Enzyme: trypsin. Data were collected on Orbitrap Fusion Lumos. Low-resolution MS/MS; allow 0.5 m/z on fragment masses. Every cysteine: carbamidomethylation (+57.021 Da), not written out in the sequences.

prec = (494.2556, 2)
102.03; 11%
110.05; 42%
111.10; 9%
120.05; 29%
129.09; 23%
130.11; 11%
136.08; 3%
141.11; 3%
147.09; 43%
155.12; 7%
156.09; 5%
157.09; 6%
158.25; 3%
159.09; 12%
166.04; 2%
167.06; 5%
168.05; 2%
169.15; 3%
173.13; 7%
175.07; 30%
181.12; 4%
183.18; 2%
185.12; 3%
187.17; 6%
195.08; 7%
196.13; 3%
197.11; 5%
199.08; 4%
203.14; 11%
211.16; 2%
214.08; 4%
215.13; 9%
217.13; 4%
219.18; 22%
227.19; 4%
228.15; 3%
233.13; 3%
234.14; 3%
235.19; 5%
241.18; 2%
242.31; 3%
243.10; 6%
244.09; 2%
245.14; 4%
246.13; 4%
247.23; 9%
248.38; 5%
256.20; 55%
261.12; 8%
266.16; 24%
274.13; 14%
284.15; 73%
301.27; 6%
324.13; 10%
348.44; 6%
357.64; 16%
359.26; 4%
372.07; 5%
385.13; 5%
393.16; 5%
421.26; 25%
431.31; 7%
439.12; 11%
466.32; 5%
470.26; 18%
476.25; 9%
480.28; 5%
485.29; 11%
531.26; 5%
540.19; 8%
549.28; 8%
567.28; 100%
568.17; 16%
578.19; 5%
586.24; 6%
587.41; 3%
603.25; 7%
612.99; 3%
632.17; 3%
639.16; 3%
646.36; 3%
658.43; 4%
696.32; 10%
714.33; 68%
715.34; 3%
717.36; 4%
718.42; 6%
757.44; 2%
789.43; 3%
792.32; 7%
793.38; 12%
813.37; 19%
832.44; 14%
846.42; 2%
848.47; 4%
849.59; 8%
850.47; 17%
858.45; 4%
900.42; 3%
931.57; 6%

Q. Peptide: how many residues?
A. Length: 8 residues.

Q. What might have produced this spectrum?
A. SSVFPWHK (0.99)

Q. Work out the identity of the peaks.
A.
110.05	imm(H)
120.05	imm(F)
129.09	y1-18
147.09	y1 or a2
157.09	b2-18
159.09	imm(W)
175.07	b2
256.20	b3-18
266.16	y2-18
274.13	b3
284.15	y2
357.64	y5^2
421.26	b4
470.26	y3
485.29	parent-18^2
549.28	y4-18
567.28	y4
568.17	y4 isotope
696.32	y5-18
714.33	y5
715.34	y5 isotope
813.37	y6
900.42	y7

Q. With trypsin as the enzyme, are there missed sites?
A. It has none.